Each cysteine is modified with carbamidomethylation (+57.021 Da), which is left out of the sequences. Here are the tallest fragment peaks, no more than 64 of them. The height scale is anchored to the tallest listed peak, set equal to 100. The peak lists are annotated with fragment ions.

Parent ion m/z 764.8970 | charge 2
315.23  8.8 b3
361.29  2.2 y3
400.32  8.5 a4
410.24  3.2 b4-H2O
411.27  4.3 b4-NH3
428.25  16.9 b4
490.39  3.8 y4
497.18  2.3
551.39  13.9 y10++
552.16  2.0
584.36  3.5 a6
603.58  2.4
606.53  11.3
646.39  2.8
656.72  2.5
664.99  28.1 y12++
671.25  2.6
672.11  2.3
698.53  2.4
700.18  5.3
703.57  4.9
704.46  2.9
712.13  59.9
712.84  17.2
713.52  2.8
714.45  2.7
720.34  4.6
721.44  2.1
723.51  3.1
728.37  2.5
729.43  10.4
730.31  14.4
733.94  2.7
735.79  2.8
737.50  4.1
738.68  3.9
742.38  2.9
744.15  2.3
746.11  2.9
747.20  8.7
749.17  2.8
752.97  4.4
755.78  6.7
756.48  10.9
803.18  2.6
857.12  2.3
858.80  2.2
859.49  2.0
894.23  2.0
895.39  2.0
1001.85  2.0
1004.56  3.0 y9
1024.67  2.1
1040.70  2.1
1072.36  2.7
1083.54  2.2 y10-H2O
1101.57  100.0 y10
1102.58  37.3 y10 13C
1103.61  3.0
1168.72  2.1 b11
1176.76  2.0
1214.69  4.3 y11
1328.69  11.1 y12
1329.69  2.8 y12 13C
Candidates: {"TVNLPSNAEIEDVK": "very high"}
Mods: none; Molecular formula: C65H109N17O25; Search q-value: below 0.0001; Protein match: Vitamin B12-dependent ribonucleotide reductase (B2M23_17070, A0AAC9QWY7); Location: 721-734; Protein's organism: Eubacterium limosum; Observed mass: 1527.779 Da

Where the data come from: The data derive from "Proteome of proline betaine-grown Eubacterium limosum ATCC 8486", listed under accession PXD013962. Species sampled: Eubacterium limosum. Recorded for this sample: strain: ATCC 8486; material: cells; medium: defined medium with 50 mM proline betaine; treatment: growth substrate proline betaine. Cleaved with trypsin. The mass spectrometer used for acquisition was Orbitrap Fusion. Fragments were measured at unit resolution, so match them within 0.5 m/z.